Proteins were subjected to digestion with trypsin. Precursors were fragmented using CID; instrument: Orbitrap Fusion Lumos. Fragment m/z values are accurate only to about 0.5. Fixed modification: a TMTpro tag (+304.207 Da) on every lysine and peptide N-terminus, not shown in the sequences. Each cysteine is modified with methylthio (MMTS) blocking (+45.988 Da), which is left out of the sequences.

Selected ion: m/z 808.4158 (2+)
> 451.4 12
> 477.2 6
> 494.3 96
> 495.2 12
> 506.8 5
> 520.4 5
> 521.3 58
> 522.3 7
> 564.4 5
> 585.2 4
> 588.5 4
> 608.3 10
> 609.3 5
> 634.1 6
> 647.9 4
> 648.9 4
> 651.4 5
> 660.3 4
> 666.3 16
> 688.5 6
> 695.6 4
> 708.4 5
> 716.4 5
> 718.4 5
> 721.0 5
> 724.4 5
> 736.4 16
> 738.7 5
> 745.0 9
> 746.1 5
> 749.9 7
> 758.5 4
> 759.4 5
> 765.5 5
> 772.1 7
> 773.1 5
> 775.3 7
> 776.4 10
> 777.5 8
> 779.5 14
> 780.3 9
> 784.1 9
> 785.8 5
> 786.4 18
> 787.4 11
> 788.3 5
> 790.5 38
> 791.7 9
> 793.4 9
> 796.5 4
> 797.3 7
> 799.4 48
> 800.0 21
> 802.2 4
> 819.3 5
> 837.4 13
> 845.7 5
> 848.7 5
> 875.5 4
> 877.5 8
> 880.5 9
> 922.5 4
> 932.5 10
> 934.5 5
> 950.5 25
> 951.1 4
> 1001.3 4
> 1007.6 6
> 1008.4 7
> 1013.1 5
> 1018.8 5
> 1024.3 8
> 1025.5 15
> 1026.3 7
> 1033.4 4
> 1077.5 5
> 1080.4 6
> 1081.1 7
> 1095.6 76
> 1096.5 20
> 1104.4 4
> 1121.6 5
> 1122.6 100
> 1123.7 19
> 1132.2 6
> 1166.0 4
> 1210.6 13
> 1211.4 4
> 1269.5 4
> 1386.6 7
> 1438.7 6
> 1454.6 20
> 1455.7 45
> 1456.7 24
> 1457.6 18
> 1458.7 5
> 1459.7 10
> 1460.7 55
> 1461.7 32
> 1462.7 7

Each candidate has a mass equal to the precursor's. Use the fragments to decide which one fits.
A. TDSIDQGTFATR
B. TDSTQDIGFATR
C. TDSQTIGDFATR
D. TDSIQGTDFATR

C, namely TDSQTIGDFATR. Compare the matched b and y ions: 10 for A, 10 for B, 16 for C and 11 for D.

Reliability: 0.99
What each peak is: y4 at 494.3 | y4+i at 495.2 | b2 at 521.3 | b2+i at 522.3 | b3 at 608.3 | y5 at 609.3 | y6 at 666.3 | a4 at 708.4 | b4-18 at 718.4 | b4 at 736.4 | y7 at 779.5 | p-18^2 at 799.4 | b5 at 837.4 | y8 at 880.5 | b6-18 at 932.5 | b6 at 950.5 | b7 at 1007.6 | y9 at 1008.4 | y10-18 at 1077.5 | y10 at 1095.6 | y10+i at 1096.5 | b8 at 1122.6 | b8+i at 1123.7 | y11 at 1210.6 | y11+i at 1211.4 | b9 at 1269.5